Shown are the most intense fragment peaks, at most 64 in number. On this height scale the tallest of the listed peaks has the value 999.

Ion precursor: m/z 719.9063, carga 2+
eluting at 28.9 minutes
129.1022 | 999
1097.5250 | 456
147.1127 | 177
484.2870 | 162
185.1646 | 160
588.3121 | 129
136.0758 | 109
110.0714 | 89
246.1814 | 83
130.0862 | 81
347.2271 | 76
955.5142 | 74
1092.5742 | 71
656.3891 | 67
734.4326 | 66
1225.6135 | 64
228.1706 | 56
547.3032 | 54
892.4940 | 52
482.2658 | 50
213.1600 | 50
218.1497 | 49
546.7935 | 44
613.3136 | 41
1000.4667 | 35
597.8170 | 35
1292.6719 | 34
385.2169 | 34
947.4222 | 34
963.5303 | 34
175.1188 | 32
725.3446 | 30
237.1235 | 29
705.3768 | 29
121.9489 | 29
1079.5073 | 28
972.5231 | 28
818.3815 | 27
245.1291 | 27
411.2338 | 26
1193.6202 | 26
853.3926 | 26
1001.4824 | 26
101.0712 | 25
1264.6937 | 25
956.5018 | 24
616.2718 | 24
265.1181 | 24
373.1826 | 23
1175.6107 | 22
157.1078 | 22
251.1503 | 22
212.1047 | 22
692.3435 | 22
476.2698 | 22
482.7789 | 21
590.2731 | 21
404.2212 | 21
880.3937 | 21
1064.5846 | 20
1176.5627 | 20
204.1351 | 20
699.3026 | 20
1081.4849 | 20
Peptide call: RVIDLHSAAETVK (confidence 0.99)
Elemental formula: C62H107N19O20 | Calculated mass: 1437.7940 Da | Precursor mass error: +2.8 ppm | Intensity explained: 58% | Backbone bonds with an ion: 8 of 12 | Measured neutral mass: 1437.798 Da
Fragment matches: {"H immonium": 110.0714, "y1-H2O": 129.1022, "y1-NH3": 130.0862, "y1": 147.1127, "y2-H2O": 228.1706, "y2": 246.1814, "y3": 347.2271, "b7++": 411.2338, "y4": 476.2698, "b9++": 482.2658, "b4": 484.2870, "b10++": 546.7935, "y5": 547.3032, "b11-H2O++": 588.3121, "y7": 705.3768, "b6": 734.4326, "b8": 892.4940, "y9": 955.5142, "b9": 963.5303, "a10": 1064.5846, "b10": 1092.5742, "b11-H2O": 1175.6107, "b11": 1193.6202, "y12-H2O": 1264.6937, "b12": 1292.6719}

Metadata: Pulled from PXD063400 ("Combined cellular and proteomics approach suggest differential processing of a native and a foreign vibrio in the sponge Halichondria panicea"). Recorded for this sample: organism: Halichondria panicea; material: dissociated sponge cells. Digestion was done with trypsin. Acquisition details: instrument Q Exactive Plus, fragmentation HCD.